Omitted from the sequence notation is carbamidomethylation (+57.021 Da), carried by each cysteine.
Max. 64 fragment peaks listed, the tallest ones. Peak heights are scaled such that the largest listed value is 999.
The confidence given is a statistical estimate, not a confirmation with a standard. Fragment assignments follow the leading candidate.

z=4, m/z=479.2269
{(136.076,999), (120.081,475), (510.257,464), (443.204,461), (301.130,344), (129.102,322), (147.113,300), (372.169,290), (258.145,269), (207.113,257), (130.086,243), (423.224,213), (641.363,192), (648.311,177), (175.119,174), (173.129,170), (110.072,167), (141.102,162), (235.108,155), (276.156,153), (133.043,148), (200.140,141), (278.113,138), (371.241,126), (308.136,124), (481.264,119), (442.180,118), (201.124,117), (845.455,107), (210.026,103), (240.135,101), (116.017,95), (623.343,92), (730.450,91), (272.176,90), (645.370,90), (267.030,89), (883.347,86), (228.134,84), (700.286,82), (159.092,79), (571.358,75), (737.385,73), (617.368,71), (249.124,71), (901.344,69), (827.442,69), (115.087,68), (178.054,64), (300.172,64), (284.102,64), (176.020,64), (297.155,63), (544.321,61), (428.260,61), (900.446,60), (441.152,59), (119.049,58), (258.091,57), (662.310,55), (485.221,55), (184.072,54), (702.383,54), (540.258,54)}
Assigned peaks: 147.113: y1; 276.156: y2; 423.224: y3; 510.257: y4; 623.343: y5; 737.385: y6; 900.446: y7; 301.130: b2; 372.169: b3; 443.204: b4; 540.258: b5; 700.286: b6; 129.102: y1-H2O; 130.086: y1-NH3; 258.145: y2-H2O; 883.347: b8-H2O; 442.180: b8-H2O^2; 173.129: internal SI-CO; 200.140: internal NI-CO; 201.124: internal SI; 207.113: internal SF-CO; 228.134: internal NI; 235.108: internal SF; 240.135: internal AAP; 258.091: internal PC; 278.113: internal YN; 110.072: H immonium; 120.081: F immonium; 133.043: C(cam) immonium; 136.076: Y immonium
What it could be: {"YHAAPCNSIYNISFEK": "high, 99%"}
Mass error: +0.4 ppm; Share of listed intensity explained: 69%; Backbone bonds with an ion: 12 of 15; Protein's organism: Homo sapiens

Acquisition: Sample species: Homo sapiens. The sample: material: ejaculated spermatozoa. Proteolysis was carried out with trypsin. Spectra were acquired by HCD fragmentation.